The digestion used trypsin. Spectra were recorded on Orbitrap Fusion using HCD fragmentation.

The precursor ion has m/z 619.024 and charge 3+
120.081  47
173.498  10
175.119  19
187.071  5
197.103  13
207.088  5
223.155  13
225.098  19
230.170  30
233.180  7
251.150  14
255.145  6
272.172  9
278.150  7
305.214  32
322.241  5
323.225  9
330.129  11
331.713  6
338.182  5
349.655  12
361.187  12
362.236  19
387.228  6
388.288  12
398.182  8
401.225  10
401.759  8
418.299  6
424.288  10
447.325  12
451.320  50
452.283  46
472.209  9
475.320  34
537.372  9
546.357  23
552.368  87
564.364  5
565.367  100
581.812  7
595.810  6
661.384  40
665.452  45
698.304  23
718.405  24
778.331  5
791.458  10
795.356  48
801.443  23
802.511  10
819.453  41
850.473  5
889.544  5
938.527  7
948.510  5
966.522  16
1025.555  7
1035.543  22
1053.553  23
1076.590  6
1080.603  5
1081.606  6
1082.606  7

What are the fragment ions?
y2+ at 552.368, y1+ at 451.320, immonium F at 120.081, y3+ at 665.452, b6+ at 819.453, b4+ at 661.384, b2+ at 475.320, whole tag at 305.214, b5+ at 718.405, b8+ at 1053.553, b3+ at 546.357, b6-H2O+ at 801.443, b8-H2O+ at 1035.543, internal-SH at 225.098, b1+ at 362.236, b7+ at 966.522, internal-HL at 251.150, internal-SH-CO at 197.103, internal-HL-CO at 223.155, a2+ at 447.325, a6+ at 791.458, y4+ at 802.511, y4++ at 401.759, a7+ at 938.527, a8+ at 1025.555, b9++ at 595.810, y5+ at 889.544, internal-SHL at 338.182, internal-AD at 187.071, internal-SH-H2O at 207.088, b7-H2O+ at 948.510

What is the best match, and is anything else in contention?
1. [TMTpro]-GIADGTFSHLTK[TMTpro], probability 99%

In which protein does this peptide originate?
Leucine-rich repeat transmembrane protein FLRT2 (Flrt2, D3ZTV3), residues 220 to 231.

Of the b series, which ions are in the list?
b1, b2, b3, b4, b5, b6, b7, b8 and b9.

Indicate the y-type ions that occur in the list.
y1, y2, y3, y4 and y5.

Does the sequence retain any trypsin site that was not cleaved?
No, none.